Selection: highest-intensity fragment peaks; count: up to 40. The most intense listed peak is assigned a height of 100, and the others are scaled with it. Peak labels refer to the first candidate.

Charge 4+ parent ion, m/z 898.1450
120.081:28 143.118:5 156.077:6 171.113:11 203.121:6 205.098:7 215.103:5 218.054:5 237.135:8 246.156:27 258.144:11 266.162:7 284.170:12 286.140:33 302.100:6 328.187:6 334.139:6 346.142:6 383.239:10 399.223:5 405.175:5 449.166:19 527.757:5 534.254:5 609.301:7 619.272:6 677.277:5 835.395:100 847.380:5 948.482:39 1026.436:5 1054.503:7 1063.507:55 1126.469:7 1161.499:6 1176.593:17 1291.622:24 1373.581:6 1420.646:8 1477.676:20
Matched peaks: 286.140 b_3, 120.081 imm(F), 284.170 y_2, 258.144 a_3, 383.239 y_3, 266.162 y_2-H2O, 1054.503 y_9, 328.187 int. LDV, 1161.499 y_21^2, 346.142 int. DVM, 399.223 b_4, 527.757 y_9^2
First choice: DGLLDVMVGDNHAAMLC(+57.02)GAC(+57.02)GNFDGDRNNDVHK selected as M+2 (confidence 0.55)
Neutral mass: 3588.551 Da (M+2 peak)

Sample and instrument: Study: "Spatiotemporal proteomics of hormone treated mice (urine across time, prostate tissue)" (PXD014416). Taxon: Mus musculus. Conditions of this sample: material: prostate; treatment: untreated; time: 8 weeks. Digested with trypsin. Note that the data were acquired on Q Exactive with HCD fragmentation.